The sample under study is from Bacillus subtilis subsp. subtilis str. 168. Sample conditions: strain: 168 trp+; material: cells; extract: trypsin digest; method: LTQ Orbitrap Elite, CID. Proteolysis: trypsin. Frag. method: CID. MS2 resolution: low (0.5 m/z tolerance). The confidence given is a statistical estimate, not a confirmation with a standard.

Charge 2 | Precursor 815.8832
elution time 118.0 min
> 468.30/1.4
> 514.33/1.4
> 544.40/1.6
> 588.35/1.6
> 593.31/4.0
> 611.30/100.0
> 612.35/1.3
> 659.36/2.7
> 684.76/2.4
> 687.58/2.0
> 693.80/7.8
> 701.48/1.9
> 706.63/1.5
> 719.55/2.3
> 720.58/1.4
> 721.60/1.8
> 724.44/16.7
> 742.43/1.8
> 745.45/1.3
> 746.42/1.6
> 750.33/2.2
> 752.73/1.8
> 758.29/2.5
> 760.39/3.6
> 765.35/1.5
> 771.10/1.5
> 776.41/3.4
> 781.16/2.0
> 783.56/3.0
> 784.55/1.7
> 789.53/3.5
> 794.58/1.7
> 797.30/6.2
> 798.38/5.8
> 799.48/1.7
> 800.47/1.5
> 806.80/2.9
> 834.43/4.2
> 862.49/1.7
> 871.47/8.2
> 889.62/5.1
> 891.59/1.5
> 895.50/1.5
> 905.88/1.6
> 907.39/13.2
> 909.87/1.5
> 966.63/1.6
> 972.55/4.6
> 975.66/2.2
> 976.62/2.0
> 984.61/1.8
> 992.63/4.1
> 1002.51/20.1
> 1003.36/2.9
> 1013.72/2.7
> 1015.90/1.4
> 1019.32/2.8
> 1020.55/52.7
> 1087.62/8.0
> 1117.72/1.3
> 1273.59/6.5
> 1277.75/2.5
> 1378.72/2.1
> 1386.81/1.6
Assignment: MLLGEDTFLPC[Carbamidomethyl]TPH
ID confidence: near certain
Elemental formula: C72H111N17O22S2; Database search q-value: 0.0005; Precursor neutral mass: 1629.752 Da; Order taken from the database: G4-E5, P10-C11, P13-H14
Peaks accounted for:
m/z 611.30: y5
m/z 1020.55: b9
m/z 1002.51: b9-H2O
m/z 724.44: y6
m/z 907.39: b8
m/z 871.47: y7
m/z 1087.62: y9
m/z 693.80: y12(2+)
m/z 1273.59: y11
m/z 972.55: y8
m/z 992.63: a9
m/z 593.31: y5-H2O
m/z 760.39: b7
m/z 1003.36: b9-H2O 13C
m/z 659.36: b6
m/z 1277.75: b11
m/z 750.33: y13(2+)
m/z 1378.72: b12
m/z 612.35: y5 13C